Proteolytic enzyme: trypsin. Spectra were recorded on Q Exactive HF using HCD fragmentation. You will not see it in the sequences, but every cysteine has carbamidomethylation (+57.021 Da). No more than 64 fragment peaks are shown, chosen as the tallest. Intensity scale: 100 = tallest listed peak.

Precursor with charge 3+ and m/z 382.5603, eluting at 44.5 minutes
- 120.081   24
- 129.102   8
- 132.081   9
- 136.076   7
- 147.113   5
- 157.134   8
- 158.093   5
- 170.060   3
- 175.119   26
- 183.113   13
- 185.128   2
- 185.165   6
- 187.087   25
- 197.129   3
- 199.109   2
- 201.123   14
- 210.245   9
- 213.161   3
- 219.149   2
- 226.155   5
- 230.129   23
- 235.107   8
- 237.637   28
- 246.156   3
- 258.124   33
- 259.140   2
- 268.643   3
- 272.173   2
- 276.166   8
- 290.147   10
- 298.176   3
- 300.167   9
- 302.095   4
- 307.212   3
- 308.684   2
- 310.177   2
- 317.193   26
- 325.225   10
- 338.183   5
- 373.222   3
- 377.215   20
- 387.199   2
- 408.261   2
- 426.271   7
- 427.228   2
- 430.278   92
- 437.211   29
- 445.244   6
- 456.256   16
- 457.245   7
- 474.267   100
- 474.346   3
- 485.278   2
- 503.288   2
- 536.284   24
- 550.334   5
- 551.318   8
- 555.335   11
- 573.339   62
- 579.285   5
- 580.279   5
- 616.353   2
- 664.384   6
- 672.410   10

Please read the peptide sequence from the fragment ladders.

The neutral mass calculated from the precursor m/z 382.5603 and charge 3+ is 1144.659 Da.

Starting from water plus a proton (19.018), the y series reads from the C-terminus:
y1 175.119: +156.101 = R
y2 276.166: +101.047 = T
y3 377.215: +101.049 = T
y4 474.267: +97.052 = P
Going from the last y ion to the whole peptide (MH+): 671.40 = residues left unassigned

With a proton (1.007) as the starting point, the b ladder from the N-terminus reads:
b2 226.155: +225.148 = a gap that may be K + P (this step gives no order)
b3 325.225: +99.070 = V
b4 426.271: +101.046 = T
b5 573.339: +147.068 = F
b6 672.410: +99.071 = V

Partial sequence: [225.148]VTFVPTTR.

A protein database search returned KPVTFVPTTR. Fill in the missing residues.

KP weighs 225.148, for the gap of 225.148.
Whole peptide: calculated 1144.660 Da, measured 1144.659.

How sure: near certain
Labelled peaks: y4 474.267, b5 573.339, y4++ 237.637, y1 175.119, imm(F) 120.081, y3 377.215, y4-H2O 456.256, int(VT) 201.123, int(VT-H2O) 183.113, b6 672.410, b3 325.225, y2 276.166, b4 426.271, y4-NH3 457.245, int(PVTF) 445.244, y1-NH3 158.093, b2 226.155, int(PV) 197.129, int(PVT) 298.176, b3-H2O 307.212, y2-NH3 259.140, b4-H2O 408.261, int(PT) 199.109